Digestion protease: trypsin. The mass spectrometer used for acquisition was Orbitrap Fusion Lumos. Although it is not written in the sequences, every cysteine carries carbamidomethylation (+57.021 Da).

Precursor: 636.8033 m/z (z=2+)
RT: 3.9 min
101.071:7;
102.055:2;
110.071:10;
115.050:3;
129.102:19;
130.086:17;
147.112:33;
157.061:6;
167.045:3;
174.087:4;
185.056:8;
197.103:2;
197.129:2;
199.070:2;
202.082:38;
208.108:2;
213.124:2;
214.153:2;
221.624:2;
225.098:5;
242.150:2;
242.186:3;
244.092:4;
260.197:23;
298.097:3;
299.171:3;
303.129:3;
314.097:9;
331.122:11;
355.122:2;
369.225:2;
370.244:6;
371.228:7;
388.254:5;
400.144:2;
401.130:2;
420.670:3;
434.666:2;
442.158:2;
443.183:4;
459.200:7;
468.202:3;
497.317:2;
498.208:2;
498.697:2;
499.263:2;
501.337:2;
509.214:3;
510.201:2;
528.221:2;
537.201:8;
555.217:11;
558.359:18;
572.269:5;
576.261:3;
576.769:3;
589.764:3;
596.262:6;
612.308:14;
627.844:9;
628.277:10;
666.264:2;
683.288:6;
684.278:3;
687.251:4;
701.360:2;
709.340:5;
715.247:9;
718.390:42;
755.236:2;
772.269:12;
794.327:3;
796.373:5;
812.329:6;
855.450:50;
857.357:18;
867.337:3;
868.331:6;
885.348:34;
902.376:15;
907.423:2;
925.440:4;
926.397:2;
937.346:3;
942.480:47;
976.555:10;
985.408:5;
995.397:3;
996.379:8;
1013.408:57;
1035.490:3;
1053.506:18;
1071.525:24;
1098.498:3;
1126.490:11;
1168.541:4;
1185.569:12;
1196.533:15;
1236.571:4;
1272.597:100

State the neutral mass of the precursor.
Neutral mass = 2 × (m/z − 1.00728) = 1271.592 Da.

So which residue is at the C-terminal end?
It is lysine (K).

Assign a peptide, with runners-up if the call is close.
SNEGHCSLQIK [99%]

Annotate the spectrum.
101.071 (imm(Q)), 102.055 (imm(E)), 110.071 (imm(H)), 129.102 (y1-H2O), 130.086 (y1-NH3), 147.112 (y1), 174.087 (a2), 185.056 (b2-NH3), 202.082 (b2), 214.153 (int. LQ-CO), 242.150 (int. LQ), 242.186 (y2-H2O), 244.092 (int. NE), 260.197 (y2), 298.097 (int. HC), 303.129 (a3), 314.097 (b3-NH3), 331.122 (b3), 370.244 (y3-H2O), 371.228 (y3-NH3), 388.254 (y3), 434.666 (b8-NH3++), 443.183 (b8++), 498.208 (b9-H2O++), 498.697 (b9-NH3++), 501.337 (y4), 755.236 (b7-NH3), 772.269 (b7), 857.357 (a8), 867.337 (b8-H2O), 868.331 (b8-NH3), 885.348 (b8), 942.480 (y8), 985.408 (a9), 995.397 (b9-H2O), 996.379 (b9-NH3), 1013.408 (b9), 1053.506 (y9-H2O), 1071.525 (y9), 1098.498 (a10), 1126.490 (b10), 1168.541 (y10-NH3), 1185.569 (y10), 1272.597 (parent)

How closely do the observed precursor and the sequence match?
The deviation from the calculated m/z of 636.8037 is -0.6 ppm.